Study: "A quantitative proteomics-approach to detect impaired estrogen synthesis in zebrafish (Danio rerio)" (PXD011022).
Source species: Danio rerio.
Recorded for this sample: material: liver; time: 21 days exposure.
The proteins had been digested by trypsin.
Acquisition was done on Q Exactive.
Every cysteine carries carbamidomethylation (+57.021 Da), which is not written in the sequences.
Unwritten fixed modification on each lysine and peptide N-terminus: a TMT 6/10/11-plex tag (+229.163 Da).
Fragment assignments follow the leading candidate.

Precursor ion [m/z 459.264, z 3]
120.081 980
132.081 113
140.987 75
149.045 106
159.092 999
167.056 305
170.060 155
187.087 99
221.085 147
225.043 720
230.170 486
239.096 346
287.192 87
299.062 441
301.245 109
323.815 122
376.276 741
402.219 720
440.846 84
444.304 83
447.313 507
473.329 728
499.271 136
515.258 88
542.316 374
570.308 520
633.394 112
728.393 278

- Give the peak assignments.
  120.081 F immonium, 159.092 W immonium, 230.170 intact tag, 287.192 b1, 376.276 y1, 402.219 b2, 473.329 y2, 499.271 b3, 542.316 a4, 570.308 b4

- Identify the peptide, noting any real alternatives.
  GDPAWFPK
Probability: 99%

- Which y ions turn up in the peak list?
  y1 and y2.

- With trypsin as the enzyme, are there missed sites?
  There are none.

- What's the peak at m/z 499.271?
  The ion b3 accounts for m/z 499.271: the first 3 residues (GDP), charge 1+.

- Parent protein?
  Transgelin (tagln2, Q6TGT5), residues 145 to 152.